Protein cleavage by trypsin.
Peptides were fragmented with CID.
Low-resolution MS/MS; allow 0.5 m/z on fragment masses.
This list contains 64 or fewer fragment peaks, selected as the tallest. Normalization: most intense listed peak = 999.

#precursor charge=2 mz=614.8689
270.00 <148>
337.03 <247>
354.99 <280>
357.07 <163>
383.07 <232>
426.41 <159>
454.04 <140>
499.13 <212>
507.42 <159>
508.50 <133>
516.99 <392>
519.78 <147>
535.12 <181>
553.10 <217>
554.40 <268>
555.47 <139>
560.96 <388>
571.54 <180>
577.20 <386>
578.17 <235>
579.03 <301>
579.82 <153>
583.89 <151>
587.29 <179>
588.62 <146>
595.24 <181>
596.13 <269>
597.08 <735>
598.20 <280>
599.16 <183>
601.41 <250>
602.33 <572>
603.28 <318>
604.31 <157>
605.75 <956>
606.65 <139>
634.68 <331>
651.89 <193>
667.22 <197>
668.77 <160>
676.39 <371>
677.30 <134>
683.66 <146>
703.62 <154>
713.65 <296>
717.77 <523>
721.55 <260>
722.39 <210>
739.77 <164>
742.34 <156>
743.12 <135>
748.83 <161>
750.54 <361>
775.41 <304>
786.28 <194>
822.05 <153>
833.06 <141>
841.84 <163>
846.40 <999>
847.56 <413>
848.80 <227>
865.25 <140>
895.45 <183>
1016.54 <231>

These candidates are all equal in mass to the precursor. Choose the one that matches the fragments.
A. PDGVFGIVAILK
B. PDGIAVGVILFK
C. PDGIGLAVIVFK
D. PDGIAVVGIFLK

Candidate D. Matching the b and y ions to the spectrum gives 5 for A, 10 for B, 8 for C and 12 for D.

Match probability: 99%
Fragment ions: 270.00 b3, 354.99 a4, 383.07 b4, 454.04 b5, 535.12 b6-H2O, 553.10 b6, 577.20 y5, 605.75 p-H2O(2+), 676.39 y6, 677.30 y6 isotope, 775.41 y7, 846.40 y8, 847.56 y8 isotope, 1016.54 y10